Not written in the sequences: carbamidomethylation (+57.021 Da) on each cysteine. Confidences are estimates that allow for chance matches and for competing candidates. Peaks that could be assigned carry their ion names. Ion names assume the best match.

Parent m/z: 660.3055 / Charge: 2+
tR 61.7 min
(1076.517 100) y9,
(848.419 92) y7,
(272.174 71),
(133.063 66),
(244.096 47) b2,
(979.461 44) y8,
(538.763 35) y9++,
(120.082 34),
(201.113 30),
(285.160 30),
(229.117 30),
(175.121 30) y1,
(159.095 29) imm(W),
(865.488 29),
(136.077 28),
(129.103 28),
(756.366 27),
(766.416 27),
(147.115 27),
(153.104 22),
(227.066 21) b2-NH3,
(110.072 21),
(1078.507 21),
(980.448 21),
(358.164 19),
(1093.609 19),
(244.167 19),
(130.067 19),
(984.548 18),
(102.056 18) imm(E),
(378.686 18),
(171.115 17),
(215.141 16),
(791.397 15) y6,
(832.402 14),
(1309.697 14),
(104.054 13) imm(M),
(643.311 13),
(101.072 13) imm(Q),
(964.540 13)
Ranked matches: {"DQPMGGWEMIR": 0.99}
Modifications: none
Formula: C56H86N16O17S2
Theoretical neutral mass: 1318.5798 Da
Precursor error: +12.6 ppm
Bond coverage: 5 of 10
Source protein: Lamin-B1 (LMNB1, P20700)
Protein positions: 463-473
Protein's organism: Homo sapiens
Measured neutral mass: 1318.596 Da
Order not shown by the fragments: D1-Q2, G6-I10

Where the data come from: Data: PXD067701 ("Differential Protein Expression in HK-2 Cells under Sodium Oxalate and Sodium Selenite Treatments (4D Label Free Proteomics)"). The sample was sourced from Homo sapiens. Recorded for this sample: strain: HK-2; material: cells. Digest: trypsin. MS2 spectra: HCD, acquired on Q Exactive.